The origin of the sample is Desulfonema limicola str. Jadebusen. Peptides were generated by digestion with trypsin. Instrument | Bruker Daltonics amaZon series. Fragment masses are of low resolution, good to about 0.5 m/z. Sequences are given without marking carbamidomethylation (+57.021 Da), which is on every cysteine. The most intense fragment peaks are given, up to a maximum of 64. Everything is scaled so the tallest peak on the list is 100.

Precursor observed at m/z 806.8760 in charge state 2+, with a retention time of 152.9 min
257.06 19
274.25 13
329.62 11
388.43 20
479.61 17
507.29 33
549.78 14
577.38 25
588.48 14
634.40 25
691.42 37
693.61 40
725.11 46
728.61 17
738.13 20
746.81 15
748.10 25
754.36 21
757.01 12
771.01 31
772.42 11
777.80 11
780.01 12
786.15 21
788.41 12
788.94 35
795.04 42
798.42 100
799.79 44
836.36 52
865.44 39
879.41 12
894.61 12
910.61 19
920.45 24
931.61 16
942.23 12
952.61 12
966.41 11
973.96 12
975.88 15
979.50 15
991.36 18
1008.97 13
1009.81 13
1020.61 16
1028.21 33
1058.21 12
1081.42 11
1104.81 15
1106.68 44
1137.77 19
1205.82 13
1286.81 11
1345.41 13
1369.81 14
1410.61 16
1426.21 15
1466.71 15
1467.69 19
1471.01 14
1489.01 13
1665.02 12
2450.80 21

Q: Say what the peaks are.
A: 388.43 = y3 +LQQ, 634.40 = y5 +FV, 920.45 = y8 +DGN, 991.36 = y9 +A, 1106.68 = y10 +D, 1205.82 = y11 +V, 507.29 = b4, 693.61 = b6 +DA, 865.44 = b8 +DG, 979.50 = b9 +N, 1466.71 = b13, 257.06 = y2-H2O, 788.41 = y7-NH3

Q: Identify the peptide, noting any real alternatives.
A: LYMVDADGNFVLQQ
Est. probability: 99%

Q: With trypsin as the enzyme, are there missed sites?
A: Zero.